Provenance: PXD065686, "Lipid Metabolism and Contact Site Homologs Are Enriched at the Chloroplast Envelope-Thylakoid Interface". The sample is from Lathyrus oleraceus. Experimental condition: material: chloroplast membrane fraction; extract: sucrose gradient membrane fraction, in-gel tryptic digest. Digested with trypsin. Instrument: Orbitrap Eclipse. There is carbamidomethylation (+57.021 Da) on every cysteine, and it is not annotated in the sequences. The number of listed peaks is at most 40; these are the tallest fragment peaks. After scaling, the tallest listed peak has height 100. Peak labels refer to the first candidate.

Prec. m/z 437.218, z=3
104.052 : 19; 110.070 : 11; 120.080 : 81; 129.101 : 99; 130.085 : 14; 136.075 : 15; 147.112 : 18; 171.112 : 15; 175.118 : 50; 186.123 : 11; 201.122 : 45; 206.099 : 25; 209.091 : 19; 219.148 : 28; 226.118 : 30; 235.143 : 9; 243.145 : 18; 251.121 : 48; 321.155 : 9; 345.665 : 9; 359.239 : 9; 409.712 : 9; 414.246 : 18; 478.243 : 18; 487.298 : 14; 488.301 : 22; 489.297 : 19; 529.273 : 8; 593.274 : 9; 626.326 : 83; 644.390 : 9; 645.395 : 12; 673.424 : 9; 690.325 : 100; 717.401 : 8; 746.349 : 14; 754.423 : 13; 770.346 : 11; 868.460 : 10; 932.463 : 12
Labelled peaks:
104.05  imm(M)
120.08  imm(F)
175.12  y1
251.12  a2
345.67  y6++
409.71  y7++
414.25  y4-CH4SO
478.24  y4
529.27  y5-CH4SO
593.27  y5
626.33  y6-CH4SO
690.33  y6
754.42  y7-CH4SO
868.46  y8-CH4SO
932.46  y8
Candidates, best first:
1. MFVNKPDGM[Oxidation]VR (prob. 99%)
Theoretical neutral mass: 1308.6319 Da
Intensity explained: 50%
Backbone bonds with an ion: 6 of 10
Source protein: Protein TIC 100 (KIW84_057159, A0A9D4X3G5)
Order taken from the database: M1-V3, G8-V10